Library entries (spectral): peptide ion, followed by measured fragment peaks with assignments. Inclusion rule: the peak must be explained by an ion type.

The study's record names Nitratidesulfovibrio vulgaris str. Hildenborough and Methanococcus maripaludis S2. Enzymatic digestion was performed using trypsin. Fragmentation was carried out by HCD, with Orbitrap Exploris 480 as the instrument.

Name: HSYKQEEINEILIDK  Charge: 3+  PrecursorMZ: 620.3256
-----
101.071: 12.6 [imm Q]
102.055: 17.3 [imm E]
110.072: 100.0 [imm H]
129.103: 84.5 [y1-H2O]
130.087: 35.7 [y1-NH3]
136.076: 10.7 [imm Y]
147.113: 75.1 [y1]
225.099: 29.6 [b2]
244.095: 15.7 [internal NE]
262.141: 72.2 [y2]
313.656: 10.1 [b5-H2O++]
357.176: 23.5 [internal EIN]
375.225: 36.4 [y3]
387.187: 14.6 [b6++]
388.162: 15.9 [b3]
442.700: 14.1 [b7-H2O++]
451.705: 30.7 [b7++]
470.261: 17.2 [internal INEI]
488.310: 39.8 [y4]
508.247: 19.8 [b8++]
516.260: 11.5 [b4]
556.757: 9.6 [b9-NH3++]
565.267: 14.1 [b9++]
601.396: 25.5 [y5]
614.322: 38.4 [prec-H2O+++]
614.653: 48.4 [prec-NH3+++]
627.287: 12.4 [b5-NH3]
629.790: 55.1 [b10++]
644.319: 10.1 [b5]
677.328: 10.0 [b11-H2O++]
677.826: 13.6 [b11-NH3++]
686.340: 35.5 [b11++]
730.437: 26.2 [y6]
773.359: 11.1 [b6]
844.480: 67.2 [y7]
861.454: 14.1 [y14++]
902.404: 24.5 [b7]
957.566: 28.8 [y8]
1015.492: 10.5 [b8]
1086.607: 15.5 [y9]
1215.653: 11.0 [y10]
-----
P(correct): 0.99

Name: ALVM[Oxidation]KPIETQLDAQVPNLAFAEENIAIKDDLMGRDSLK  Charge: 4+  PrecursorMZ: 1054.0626
-----
101.071: 3.6 [imm Q]
129.103: 2.8 [y1-H2O]
157.134: 4.8 [a2]
185.129: 5.6 [b2]
200.104: 2.6 [internal AQ]
212.104: 7.2 [internal PN]
276.139: 2.7 [internal M[Oxidation]K]
284.198: 3.4 [b3]
315.132: 2.7 [internal DAQ]
325.188: 5.6 [internal QVP]
396.226: 3.9 [internal AQVP]
428.215: 2.4 [internal QLDA]
431.234: 4.4 [b4]
555.310: 2.2 [b10-H2O++]
555.806: 2.4 [b10-NH3++]
559.331: 2.7 [b5]
564.313: 5.4 [b10++]
620.855: 3.5 [b11++]
678.369: 12.8 [b12++]
705.379: 2.0 [b13-NH3++]
713.888: 6.9 [b13++]
714.390: 7.3 [b13++ isotope]
722.399: 4.8 [y13-H2O++]
777.918: 6.9 [b14++]
827.451: 5.4 [b15++]
827.953: 6.3 [b15++ isotope]
854.120: 7.3 [y23+++]
854.448: 14.6 [y23+++ isotope]
898.515: 4.7 [b8]
919.508: 3.4 [y8]
999.557: 2.5 [b9]
1009.521: 5.0 [y18++]
1034.532: 3.1 [y9]
1083.069: 6.6 [y19++]
1118.582: 8.2 [y20++]
1119.074: 13.6 [y20++ isotope]
1127.613: 4.2 [b10]
1149.564: 2.4 [y10]
1175.130: 2.8 [y21++]
1240.712: 2.1 [b11]
1271.667: 2.9 [y23-H2O++]
1272.160: 6.6 [y23-NH3++]
1277.657: 2.1 [y11]
1280.668: 46.6 [y23++]
1281.167: 100.0 [y23++ isotope]
1330.206: 3.5 [y24++]
1330.702: 9.7 [y24++ isotope]
1426.762: 2.2 [b13]
1653.913: 2.2 [b15]
-----
P(correct): 0.99

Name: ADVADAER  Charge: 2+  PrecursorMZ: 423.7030
-----
143.119: 4.9 [internal VA-CO]
158.093: 2.7 [y1-NH3]
159.077: 13.2 [a2]
171.113: 4.4 [internal VA]
175.120: 13.8 [y1]
187.072: 19.2 [b2]
187.107: 6.9 [internal DV-CO]
215.103: 1.9 [internal DV]
258.144: 1.8 [a3]
286.141: 10.7 [b3]
304.164: 2.7 [y2]
330.672: 1.8 [y6++]
375.200: 27.1 [y3]
473.200: 2.5 [y4-NH3]
490.223: 45.3 [y4]
561.265: 100.0 [y5]
660.333: 42.6 [y6]
775.364: 15.5 [y7]
-----
P(correct): 0.99